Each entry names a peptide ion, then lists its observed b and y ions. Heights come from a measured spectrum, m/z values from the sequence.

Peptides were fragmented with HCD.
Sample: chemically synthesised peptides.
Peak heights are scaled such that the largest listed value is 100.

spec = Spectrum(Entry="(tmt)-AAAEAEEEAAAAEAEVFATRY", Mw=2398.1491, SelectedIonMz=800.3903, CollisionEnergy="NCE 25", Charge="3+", mz_values=[182.081,338.182,439.230,443.282,510.267,572.324,578.785,643.361,657.336,756.404,772.404,885.446,901.446,956.484,1030.489,1085.526,1101.526,1109.545,1156.563,1172.563,1227.600,1243.600,1298.638,1314.637], intensity_values=[11,41,41,4,74,19,4,37,100,48,59,56,22,59,22,59,26,15,52,22,30,19,15,7], assignment=["y1","y2","y3","b3","y4","b4","y10++","b5","y5","y6","b6","y7","b7","y8","b8","y9","b9","b20++","y10","b10","y11","b11","y12","b12"])

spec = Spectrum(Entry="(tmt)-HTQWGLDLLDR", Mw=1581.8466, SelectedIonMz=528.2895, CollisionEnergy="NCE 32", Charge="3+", mz_values=[175.119,184.118,234.642,290.146,298.671,367.229,391.711,403.230,420.222,468.277,476.764,494.267,516.314,534.277,590.819,596.335,631.341,744.425,782.415,801.446,839.436,987.526,1067.547], intensity_values=[26,3,5,5,33,26,15,24,78,24,5,2,47,15,1,66,78,31,5,100,17,48,2], assignment=["y1","b1++","b2++","y2","b3++","b1","b4++","y3","b5++","b2","b6++","y8++","y4","b7++","b8++","b3","y5","y6","b4","y7","b5","y8","b7"])

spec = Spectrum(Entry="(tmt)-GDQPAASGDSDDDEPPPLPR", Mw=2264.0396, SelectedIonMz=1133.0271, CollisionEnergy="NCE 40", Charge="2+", mz_values=[175.119,272.172,287.192,402.219,482.309,530.277,579.361,627.330,676.414,698.367,769.404,805.457,856.436,920.484,1028.485,1035.510,1230.544,1237.570,1345.571,1409.618,1460.598,1496.650,1589.640,1735.777], intensity_values=[7,11,7,65,7,30,11,7,100,16,10,19,4,13,6,10,4,12,4,3,6,2,4,4], assignment=["y1","y2","b1","b2","y4","b3","y5","b4","y6","b5","b6","y7","b7","y8","b9","y9","b11","y11","b12","y13","b13","y14","b14","y17"])

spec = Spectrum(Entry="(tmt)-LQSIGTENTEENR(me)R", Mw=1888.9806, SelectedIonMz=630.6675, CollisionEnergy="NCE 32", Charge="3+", mz_values=[173.121,175.119,230.143,294.664,343.254,345.236,359.186,409.709,459.279,466.731,471.313,531.252,558.345,581.776,588.321,666.829,671.429,710.345,717.364,728.450,774.374,829.498,858.442,958.541,1072.584,1173.631], intensity_values=[5,47,100,67,39,2,6,14,5,98,25,7,51,7,7,10,37,24,4,28,33,14,26,22,6,2], assignment=["y2++","y1","y3++","y4++","b1","y2","y5++","y6++","y3","y7++","b2","y8++","b3","y9++","y4","y11++","b4","y12++","y5","b5","y13++","b6","b13++","b7","b8","b9"])

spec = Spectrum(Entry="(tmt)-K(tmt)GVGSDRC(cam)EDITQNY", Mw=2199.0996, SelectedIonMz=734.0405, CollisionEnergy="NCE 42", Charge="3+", mz_values=[182.081,294.218,296.124,322.728,372.263,400.773,444.289,501.803,579.853,587.428,644.450,724.390,743.518,781.904,838.446,888.969,952.999,1002.598], intensity_values=[21,5,9,7,7,5,4,41,9,11,4,10,2,100,7,5,4,11], assignment=["y1","b1++","y2","b2++","b3++","b4++","b5++","b6++","b7++","b1","b2","b9++","b3","b10++","b11++","b12++","b13++","b6"])

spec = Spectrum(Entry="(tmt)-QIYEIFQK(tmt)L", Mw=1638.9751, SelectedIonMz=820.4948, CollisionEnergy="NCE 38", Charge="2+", mz_values=[358.229,471.313,489.360,617.418,634.376,754.948,763.419,764.487,876.503,877.571,1006.613,1023.571,1151.630,1169.677,1282.761], intensity_values=[100,39,23,18,18,11,39,31,21,13,9,9,8,18,10], assignment=["b1","b2","y2","y3","b3","b8++","b4","y4","b5","y5","y6","b6","b7","y7","y8"])

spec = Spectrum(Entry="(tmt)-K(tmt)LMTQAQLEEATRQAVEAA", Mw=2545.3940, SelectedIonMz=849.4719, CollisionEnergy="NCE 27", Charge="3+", mz_values=[161.092,290.135,389.203,416.280,530.833,566.352,630.381,686.923,751.444,815.966,845.448,851.484,902.008,916.485,980.059,1044.088,1045.527,1079.606,1129.141,1174.570,1193.662,1287.654,1415.713], intensity_values=[21,21,14,14,29,50,100,71,57,43,14,21,14,21,14,14,29,29,64,36,36,21,7], assignment=["y2","y3","y4","b3++","b5++","b6++","b7++","b8++","b9++","b10++","y8","b11++","b12++","y9","b13++","b14++","y10","b15++","b16++","y11","b17++","y12","y13"])

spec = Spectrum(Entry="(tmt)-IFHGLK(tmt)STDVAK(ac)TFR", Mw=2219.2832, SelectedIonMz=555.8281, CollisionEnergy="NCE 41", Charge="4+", mz_values=[175.119,297.174,314.194,322.187,342.705,343.254,385.587,399.247,414.597,423.235,486.622,490.323,593.341,627.382,664.378,684.403,712.409,729.429,763.446,768.951,797.487,814.482,878.473,979.521,1066.553], intensity_values=[28,3,58,8,47,49,20,6,4,22,38,100,26,8,39,12,13,21,24,5,18,7,12,5,6], assignment=["y1","y4++","b3++","y2","b4++","b1","b6+++","b5++","b7+++","y3","b9+++","b2","y4","b3","y5","b4","y10++","b9++","y6","y11++","b5","b11++","y7","y8","y9"])

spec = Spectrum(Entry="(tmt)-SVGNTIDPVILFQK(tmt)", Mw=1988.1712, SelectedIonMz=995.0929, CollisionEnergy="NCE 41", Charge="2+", mz_values=[317.202,376.276,416.271,473.292,504.334,587.335,651.403,688.383,764.487,801.467,877.571,916.494,976.639,1013.547,1073.692,1112.615,1188.719,1225.699,1338.783], intensity_values=[76,47,33,24,37,50,43,53,31,19,15,100,3,7,25,16,4,5,1], assignment=["b1","y1","b2","b3","y2","b4","y3","b5","y4","b6","y5","b7","y6","b8","y7","b9","y8","b10","b11"])

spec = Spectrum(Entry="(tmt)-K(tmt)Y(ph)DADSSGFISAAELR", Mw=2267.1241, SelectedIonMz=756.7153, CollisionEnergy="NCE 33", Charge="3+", mz_values=[175.119,288.203,294.218,415.733,417.246,473.246,488.283,508.765,559.320,566.278,609.794,646.352,653.310,681.821,755.355,759.436,811.897,855.413,890.932,906.504,926.450,963.526,990.971,1016.522,1047.513,1050.558,1137.590,1252.617,1323.654], intensity_values=[20,50,3,2,3,97,5,11,6,100,12,27,12,14,44,17,21,4,2,5,7,11,15,5,9,6,21,2,16], assignment=["y1","y2","b1++","b2++","y3","b3++","y4","b4++","y5","b5++","b6++","y6","b7++","b8++","b9++","y7","b10++","b11++","b12++","y8","b13++","y9","b14++","b4","b15++","y10","y11","y12","y13"])

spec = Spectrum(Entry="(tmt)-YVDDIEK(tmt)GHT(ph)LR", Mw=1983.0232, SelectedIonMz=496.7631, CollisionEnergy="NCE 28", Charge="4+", mz_values=[175.119,288.203,303.642,332.152,340.857,383.871,393.234,421.565,459.908,505.945,510.781,566.283,575.303,607.329,631.845,661.374,663.297,689.358,689.885,722.356,746.872,835.440,964.482], intensity_values=[8,19,7,7,15,7,12,47,16,4,21,23,20,29,5,7,7,4,15,100,2,13,4], assignment=["y1","y2","y4++","y5++","y6+++","y7+++","b1","y8+++","y9+++","b9+++","y6++","b10+++","y7++","b3","y8++","b7++","y5","y9++","b8++","b4","y10++","b5","b6"])

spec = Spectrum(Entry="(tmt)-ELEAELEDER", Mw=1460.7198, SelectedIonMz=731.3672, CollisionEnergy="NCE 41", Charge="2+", mz_values=[175.119,304.162,359.213,419.188,472.297,548.231,601.339,661.315,672.377,790.358,801.419,861.395,914.503,990.437,1043.546,1103.521,1158.573], intensity_values=[39,100,30,8,14,2,30,9,20,2,35,10,8,4,5,9,10], assignment=["y1","y2","b1","y3","b2","y4","b3","y5","b4","y6","b5","y7","b6","y8","b7","y9","b8"])